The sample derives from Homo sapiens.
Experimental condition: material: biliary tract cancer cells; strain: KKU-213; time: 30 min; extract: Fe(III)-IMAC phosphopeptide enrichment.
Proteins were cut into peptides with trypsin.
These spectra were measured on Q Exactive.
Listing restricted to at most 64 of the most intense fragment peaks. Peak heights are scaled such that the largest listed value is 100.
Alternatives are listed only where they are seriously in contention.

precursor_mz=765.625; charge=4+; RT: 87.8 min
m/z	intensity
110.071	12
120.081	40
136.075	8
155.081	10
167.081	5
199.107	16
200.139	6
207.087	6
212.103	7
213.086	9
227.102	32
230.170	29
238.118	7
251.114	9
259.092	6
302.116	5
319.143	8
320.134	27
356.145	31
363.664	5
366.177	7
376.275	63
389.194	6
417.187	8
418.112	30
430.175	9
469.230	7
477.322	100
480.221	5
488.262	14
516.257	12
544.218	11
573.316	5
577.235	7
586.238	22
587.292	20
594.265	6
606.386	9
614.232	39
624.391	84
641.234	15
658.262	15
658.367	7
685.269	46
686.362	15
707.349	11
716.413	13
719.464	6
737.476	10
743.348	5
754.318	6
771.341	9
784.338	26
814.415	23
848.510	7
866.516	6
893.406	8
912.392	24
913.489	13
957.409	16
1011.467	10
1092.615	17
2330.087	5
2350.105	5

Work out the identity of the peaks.
imm H at 110.071, imm F at 120.081, internal PG at 155.081, internal PE-CO at 199.107, internal DP at 213.086, internal PE at 227.102, whole tag at 230.170, b2+ at 251.114, internal EE at 259.092, internal PGM[+15.9949] at 302.116, b3-H3PO4+ at 320.134, internal PEE at 356.145, y1+ at 376.275, b4-H3PO4+ at 417.187, b3+ at 418.112, internal PGM[+15.9949]Q at 430.175, internal PEEL at 469.230, y2+ at 477.322, b5-H3PO4+ at 516.257, internal PGM[+15.9949]QN at 544.218, a5+ at 586.238, b6-H3PO4+ at 587.292, y3-H2O+ at 606.386, b5+ at 614.232, y3+ at 624.391, internal PGM[+15.9949]QNN at 658.262, b6+ at 685.269, b7-H3PO4+ at 686.362, y4-H2O+ at 719.464, y4+ at 737.476, b7+ at 784.338, b8-H3PO4+ at 814.415, y5-H2O+ at 848.510, y5+ at 866.516, b8+ at 912.392, b9-H3PO4+ at 913.489, b9+ at 1011.467, y7+ at 1092.615

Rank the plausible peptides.
[+42.0106]-AHS[+79.9663]PVAVQVPGM[+15.9949]QNNIADPEELFTK[+229.1629]
Chance of being right: 0.99
Also possible: none

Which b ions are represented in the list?
b2, b3, b5, b6, b7, b8 and b9.

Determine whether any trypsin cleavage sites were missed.
No missed sites.